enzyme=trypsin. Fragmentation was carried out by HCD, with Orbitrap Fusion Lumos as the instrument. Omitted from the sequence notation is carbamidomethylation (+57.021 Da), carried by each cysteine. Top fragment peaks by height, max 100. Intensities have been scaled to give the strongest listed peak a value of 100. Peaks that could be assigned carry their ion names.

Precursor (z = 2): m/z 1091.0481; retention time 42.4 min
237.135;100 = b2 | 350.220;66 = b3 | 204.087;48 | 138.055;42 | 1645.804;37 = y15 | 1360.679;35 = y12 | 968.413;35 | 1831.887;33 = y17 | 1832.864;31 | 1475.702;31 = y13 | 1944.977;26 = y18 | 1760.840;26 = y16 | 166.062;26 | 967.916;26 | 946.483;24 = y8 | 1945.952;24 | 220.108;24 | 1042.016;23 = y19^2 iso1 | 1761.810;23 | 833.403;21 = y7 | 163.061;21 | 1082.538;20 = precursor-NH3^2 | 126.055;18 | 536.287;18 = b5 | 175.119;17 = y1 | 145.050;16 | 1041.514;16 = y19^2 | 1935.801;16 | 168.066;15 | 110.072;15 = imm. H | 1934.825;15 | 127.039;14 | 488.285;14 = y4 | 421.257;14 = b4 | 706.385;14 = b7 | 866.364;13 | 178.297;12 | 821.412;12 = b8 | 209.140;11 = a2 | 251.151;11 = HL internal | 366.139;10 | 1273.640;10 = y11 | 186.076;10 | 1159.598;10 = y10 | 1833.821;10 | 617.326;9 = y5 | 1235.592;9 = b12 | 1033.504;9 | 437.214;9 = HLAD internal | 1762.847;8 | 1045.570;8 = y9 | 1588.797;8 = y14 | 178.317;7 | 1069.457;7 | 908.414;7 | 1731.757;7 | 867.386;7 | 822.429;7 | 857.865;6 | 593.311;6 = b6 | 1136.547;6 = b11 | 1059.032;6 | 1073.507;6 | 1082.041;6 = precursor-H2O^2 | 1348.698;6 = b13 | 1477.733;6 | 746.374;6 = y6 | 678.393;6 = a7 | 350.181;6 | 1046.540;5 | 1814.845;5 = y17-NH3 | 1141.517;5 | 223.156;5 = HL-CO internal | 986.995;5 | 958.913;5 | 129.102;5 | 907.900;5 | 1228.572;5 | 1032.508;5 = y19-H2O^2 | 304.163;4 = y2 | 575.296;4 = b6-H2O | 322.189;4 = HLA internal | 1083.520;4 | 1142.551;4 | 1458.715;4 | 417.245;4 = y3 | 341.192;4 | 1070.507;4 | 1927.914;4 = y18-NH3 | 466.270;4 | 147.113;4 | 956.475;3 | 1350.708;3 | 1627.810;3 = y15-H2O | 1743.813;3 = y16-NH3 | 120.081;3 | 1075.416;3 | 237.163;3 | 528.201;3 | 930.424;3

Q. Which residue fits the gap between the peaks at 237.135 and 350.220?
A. The residue matching the gap of 113.085 is leucine or isoleucine (L/I), residue mass 113.084.

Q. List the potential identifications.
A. VHLADGLDSNNVLSEEAIER
Match confidence: 99%

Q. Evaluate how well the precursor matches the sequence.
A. Compared with the calculated m/z (1091.0427), the error amounts to +4.9 ppm.

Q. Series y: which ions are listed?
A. y1, y2, y3, y4, y5, y6, y7, y8, y9, y10, y11, y12, y13, y14, y15, y16, y17, y18 and y19.

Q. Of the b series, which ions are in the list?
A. b2, b3, b4, b5, b6, b7, b8, b11, b12 and b13.

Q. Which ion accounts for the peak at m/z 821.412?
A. Assignment for m/z 821.412: b8, i.e. the first 8 residues (VHLADGLD), charge 1+.